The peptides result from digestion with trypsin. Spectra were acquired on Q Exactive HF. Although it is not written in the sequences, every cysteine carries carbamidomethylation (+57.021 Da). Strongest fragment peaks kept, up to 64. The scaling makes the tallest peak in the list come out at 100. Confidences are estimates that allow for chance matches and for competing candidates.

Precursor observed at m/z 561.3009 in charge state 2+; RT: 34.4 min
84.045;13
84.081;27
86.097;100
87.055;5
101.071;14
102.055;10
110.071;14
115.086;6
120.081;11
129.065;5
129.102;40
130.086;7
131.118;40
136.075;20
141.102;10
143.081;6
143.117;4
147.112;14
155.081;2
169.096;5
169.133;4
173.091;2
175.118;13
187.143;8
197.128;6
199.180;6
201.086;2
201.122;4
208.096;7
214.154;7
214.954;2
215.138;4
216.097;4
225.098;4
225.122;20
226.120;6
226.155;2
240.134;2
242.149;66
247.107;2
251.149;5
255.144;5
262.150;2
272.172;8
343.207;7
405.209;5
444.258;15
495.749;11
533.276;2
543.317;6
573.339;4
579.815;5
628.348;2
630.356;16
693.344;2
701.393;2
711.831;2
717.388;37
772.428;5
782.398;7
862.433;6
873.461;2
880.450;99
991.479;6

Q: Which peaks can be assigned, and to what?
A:
175.118,y1 +R
272.172,y2 +P
343.207,y3 +A
444.258,y4 +T
543.317,y5 +V
630.356,y6 +S
717.388,y7 +S
880.450,y8 +Y
242.149,b2 +LQ
405.209,b3 +Y
255.144,y2-NH3
862.433,y8-H2O
991.479,y9-NH3
495.749,y9-H2O++
225.122,b2-NH3
214.154,a2
141.102,int. AP-CO
155.081,int. TA-H2O
169.096,int. AP
173.091,int. TA
201.122,int. VT
84.045,immonium Q-NH3
86.097,immonium L/I
101.071,immonium Q
136.075,immonium Y

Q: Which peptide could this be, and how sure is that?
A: LQYSSVTAPR
Probability correct: 0.99

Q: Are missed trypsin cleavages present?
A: None.